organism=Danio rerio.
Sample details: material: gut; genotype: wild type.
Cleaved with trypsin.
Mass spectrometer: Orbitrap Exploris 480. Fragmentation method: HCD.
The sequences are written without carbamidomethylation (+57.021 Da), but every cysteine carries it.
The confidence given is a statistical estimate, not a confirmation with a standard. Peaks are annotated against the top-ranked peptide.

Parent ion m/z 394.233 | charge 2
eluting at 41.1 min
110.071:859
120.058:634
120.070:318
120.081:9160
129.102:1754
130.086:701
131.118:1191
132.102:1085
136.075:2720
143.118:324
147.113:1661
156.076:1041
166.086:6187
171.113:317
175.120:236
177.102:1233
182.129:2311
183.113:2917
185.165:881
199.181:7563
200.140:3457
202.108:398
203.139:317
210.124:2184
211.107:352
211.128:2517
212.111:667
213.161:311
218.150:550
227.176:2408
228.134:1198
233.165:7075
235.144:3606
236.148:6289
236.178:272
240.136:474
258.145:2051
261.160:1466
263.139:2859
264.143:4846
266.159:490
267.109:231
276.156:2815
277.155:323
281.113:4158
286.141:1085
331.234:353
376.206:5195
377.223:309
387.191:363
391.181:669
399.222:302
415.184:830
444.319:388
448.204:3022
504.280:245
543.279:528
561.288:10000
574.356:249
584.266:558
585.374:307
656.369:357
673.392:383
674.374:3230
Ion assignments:
- y_1 +K, 147.113
- y_2 +E, 276.156
- y_3 +D, 391.181
- y_4 +G, 448.204
- y_5 +L, 561.288
- y_6 +L, 674.374
- b_2 +LL, 227.176
- y_1-H2O, 129.102
- y_1-NH3, 130.086
- y_2-H2O, 258.145
- y_5-H2O, 543.279
- y_6-H2O, 656.369
- a_2, 199.181
- LGD internal, 286.141
- LLGD internal, 399.222
- LGDE internal, 415.184
ID: LLLGDEK
Confidence: very high, 99%
Next best: none
Mods: none
Molecular formula: C35H62N8O12
Calculated monoisotopic mass: 786.4487 Da
Explained intensity: 32%
Cleavages seen: 6 of 6
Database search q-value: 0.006
Protein: Aquaporin-8a.2 (aqp8a.2, A1L2B1)
Position in protein: 245-251
Order not shown by the fragments: none